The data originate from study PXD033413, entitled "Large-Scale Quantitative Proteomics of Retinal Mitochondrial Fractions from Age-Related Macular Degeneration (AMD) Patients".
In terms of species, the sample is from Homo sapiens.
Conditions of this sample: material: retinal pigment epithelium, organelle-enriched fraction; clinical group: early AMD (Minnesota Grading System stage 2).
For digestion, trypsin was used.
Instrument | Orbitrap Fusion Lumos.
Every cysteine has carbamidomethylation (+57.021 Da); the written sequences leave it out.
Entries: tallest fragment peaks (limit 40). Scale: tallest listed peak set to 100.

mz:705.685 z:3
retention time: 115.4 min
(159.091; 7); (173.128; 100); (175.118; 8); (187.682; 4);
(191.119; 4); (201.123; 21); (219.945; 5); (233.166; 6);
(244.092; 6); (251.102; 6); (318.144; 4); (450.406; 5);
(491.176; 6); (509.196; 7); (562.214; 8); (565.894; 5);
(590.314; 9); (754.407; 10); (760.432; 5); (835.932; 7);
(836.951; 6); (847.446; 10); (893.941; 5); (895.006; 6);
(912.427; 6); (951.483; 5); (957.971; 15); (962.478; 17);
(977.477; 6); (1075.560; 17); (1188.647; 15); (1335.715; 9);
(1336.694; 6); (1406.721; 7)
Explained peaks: 590.314 -> y(5), 847.446 -> y(7), 962.478 -> y(8), 1075.560 -> y(9), 1188.647 -> y(10), 1335.715 -> y(11), 754.407 -> y(13)(2+), 835.932 -> y(14)(2+), 957.971 -> y(16)(2+), 201.123 -> b(2), 173.128 -> a(2), 244.092 -> int. EN
Candidate sequences: {"SLEDYTAFLIDKESENIK": "99%"}
Mods: none | Formula: C94H147N21O34 | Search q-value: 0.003 | Neutral mass: 2114.033 Da | Order taken from the database: S1-L2, E3-D4, T6-A7, K12-E13, S14-K18